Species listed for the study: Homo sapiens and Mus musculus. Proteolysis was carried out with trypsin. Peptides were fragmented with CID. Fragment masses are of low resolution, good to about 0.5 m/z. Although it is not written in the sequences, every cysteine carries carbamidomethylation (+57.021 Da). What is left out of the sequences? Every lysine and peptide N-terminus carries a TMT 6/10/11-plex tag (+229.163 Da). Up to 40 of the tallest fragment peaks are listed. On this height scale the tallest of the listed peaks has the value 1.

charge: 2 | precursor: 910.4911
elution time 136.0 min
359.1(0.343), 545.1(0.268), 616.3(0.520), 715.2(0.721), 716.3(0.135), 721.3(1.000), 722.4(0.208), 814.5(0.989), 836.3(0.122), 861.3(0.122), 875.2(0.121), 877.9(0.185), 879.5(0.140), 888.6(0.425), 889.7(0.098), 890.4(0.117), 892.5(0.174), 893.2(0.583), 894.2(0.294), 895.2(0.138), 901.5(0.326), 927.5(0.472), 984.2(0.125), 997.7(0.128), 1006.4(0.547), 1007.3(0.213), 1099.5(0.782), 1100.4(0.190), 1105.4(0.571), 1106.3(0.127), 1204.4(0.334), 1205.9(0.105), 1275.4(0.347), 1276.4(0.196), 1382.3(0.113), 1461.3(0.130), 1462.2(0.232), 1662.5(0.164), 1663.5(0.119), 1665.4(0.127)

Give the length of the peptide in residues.
15 residues in total.

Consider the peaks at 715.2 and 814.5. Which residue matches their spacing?
With a residue mass of 99.1, valine (V) matches the gap of 99.3.

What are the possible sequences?
EWAVVLGDTTVTSGR (confidence 99%)

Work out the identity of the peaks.
721.3 y7, 814.5 b5, 1099.5 b8, 715.2 b4, 893.2 y9, 1105.4 y11, 1006.4 y10, 616.3 b3, 927.5 b6, 1275.4 y13, 359.1 b1, 1204.4 y12, 901.5 precursor-H2O^2, 894.2 y9 13C, 545.1 b2, 1007.3 y10 13C, 722.4 y7 13C, 1276.4 y13 13C, 1100.4 b8 13C, 716.3 b4 13C, 1106.3 y11 13C, 836.3 y8, 875.2 y9-H2O